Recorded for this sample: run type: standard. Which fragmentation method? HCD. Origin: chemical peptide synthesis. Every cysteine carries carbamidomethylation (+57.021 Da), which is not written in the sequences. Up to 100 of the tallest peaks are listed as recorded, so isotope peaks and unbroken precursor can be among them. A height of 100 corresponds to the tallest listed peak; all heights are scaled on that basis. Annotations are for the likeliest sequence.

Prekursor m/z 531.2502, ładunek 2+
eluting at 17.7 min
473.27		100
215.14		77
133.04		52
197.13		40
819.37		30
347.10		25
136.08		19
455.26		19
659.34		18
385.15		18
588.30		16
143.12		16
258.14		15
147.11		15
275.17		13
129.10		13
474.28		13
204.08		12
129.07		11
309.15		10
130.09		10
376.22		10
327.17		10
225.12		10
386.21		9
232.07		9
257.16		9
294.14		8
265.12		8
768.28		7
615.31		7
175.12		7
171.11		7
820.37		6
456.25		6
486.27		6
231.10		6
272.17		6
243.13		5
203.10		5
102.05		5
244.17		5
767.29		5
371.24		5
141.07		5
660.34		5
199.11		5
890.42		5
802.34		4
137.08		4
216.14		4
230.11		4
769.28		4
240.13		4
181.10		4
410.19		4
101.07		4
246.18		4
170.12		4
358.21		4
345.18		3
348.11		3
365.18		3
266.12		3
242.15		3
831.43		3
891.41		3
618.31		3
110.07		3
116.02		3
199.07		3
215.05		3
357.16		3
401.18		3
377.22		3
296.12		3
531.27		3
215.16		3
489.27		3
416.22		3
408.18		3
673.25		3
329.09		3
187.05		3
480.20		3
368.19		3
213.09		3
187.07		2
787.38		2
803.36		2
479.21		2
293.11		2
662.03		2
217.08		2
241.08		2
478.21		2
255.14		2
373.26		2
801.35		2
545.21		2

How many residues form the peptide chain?
Its length is 9 residues.

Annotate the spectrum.
ion	m/z
y1+ +K	147.11
y2+ +Q	275.17
y3+ +T	376.22
y4+ +P	473.27
y5+ +D	588.30
y6+ +A	659.34
y7+ +C	819.37
y7++	410.19
b2+ +EI	243.13
y1-H2O+	129.10
y1-NH3+	130.09
y2-H2O+	257.16
y2-NH3+	258.14
y3-H2O+	358.21
y4-H2O+	455.26
y7-NH3+	802.34
y7-H2O++	401.18
b2-H2O+	225.12
b3-H2O+	385.15
a1+	102.05
a2+	215.14
internal PT-CO	171.11
internal PT-H2O	181.10
internal AD	187.07
internal PT	199.11
internal CA-CO	204.08
internal DP	213.09
internal TQ	230.11
internal CA	232.07
internal PTQ-H2O	309.15
internal PTQ	327.17
internal CAD	347.10
Imm-Q	101.07
Imm-C(cam)	133.04
a2+ isotope	216.14
internal CAD isotope	348.11
y3+ isotope	377.22
y4+ isotope	474.28
y6+ isotope	660.34
y7+ isotope	820.37

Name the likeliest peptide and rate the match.
EICADPTQK
Assignment confidence: almost certain, 99%
Competing matches: none

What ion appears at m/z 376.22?
m/z: 376.22 | Ion: y3+ | Description: the last 3 residues (TQK), charge 1+

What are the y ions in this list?
y1, y2, y3, y4, y5, y6 and y7.

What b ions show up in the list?
b2.

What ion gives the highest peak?
m/z 473.27 represents y4+, namely the last 4 residues (PTQK), charge 1+.